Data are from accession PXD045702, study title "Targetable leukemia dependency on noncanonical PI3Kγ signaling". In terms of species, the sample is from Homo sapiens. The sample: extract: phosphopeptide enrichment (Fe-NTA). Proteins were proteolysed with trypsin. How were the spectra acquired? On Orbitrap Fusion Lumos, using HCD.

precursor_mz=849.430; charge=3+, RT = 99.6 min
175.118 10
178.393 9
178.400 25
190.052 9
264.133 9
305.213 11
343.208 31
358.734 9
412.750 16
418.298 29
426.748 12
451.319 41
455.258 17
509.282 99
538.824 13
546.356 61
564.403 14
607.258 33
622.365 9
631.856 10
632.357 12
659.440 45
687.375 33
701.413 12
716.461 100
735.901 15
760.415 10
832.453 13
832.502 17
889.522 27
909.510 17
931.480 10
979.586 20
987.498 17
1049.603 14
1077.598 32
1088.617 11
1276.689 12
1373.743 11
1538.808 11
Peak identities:
ion	m/z
y_1 +R	175.12
y_3 +PA	343.21
y_5 +PS(ph)	607.26
y_9	987.50
b_1 +(tmtpro)-L	418.30
b_2 +Q	546.36
b_3 +I	659.44
b_4 +G	716.46
y_5-H3PO4	509.28
y_6-H3PO4	622.37
y_8-H3PO4	832.50
y_9-H3PO4	889.52
y_11-H3PO4	1088.62
b_7-H3PO4	979.59
whole tag	305.21
Best hit: (tmtpro)-LQIGPPS(ph)PGEAQGPLLPS(ph)PAR
Probability: 0.99
Modifications: a TMTpro tag on the N-terminus, phosphorylation on S7 and phosphorylation on S18
Formula: C101[13C]7H179N27[15N]2O37P2
Explained intensity: 57%
Cleavages seen: 8 of 20
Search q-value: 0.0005
Organism: Homo sapiens